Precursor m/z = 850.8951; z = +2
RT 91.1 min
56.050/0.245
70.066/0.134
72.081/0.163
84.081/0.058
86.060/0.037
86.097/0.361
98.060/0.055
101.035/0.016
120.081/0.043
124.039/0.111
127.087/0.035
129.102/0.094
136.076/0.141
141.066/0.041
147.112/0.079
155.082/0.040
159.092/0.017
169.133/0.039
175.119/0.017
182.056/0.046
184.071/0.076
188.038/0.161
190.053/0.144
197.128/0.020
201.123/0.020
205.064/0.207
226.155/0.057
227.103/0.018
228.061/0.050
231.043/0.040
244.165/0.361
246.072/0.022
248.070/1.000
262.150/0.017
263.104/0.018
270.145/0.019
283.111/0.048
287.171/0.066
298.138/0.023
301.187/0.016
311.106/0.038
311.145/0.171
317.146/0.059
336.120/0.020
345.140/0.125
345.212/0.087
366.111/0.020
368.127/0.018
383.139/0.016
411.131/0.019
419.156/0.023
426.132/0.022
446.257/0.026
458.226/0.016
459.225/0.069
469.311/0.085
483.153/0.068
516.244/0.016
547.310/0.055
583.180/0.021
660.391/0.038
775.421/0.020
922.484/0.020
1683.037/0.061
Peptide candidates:
- [Carbamyl]-GM[Oxidation]YDGPVFDLTTTPK [likely]
Precursor neutral mass: 1699.776 Da
Peaks accounted for:
immonium P 70.066
immonium V 72.081
immonium K-NH3 84.081
immonium L/I 86.097
b1 101.035
immonium F 120.081
int(GP-CO) 127.087
y1-H2O 129.102
immonium Y 136.076
y1 147.112
int(GP) 155.082
int(PV-CO) 169.133
b2-CH4SO 184.071
int(PV) 197.128
y2-H2O 226.155
y2 244.165
b2 248.070
int(M[Oxidation]Y-CO) 283.111
int(M[Oxidation]Y) 311.106
int(YDG) 336.120
y3 345.212
a3 383.139
b3 411.131
int(M[Oxidation]YD) 426.132
y4 446.257
int(PVFD) 459.225
int(M[Oxidation]YDG) 483.153
y5 547.310
b5 583.180
y6 660.391
y7 775.421
y8 922.484

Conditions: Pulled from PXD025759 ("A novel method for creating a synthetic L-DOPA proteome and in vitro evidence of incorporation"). Sampled organism(s): Homo sapiens. Sample details: strain: SH-SY5Y; material: cell lysate tryptic digest (pooled, untreated cells); treatment: tyrosinase conversion; dose: tyrosinase:peptide 10:1. Enzymatic digestion was performed using trypsin. Analysis was carried out on Q Exactive.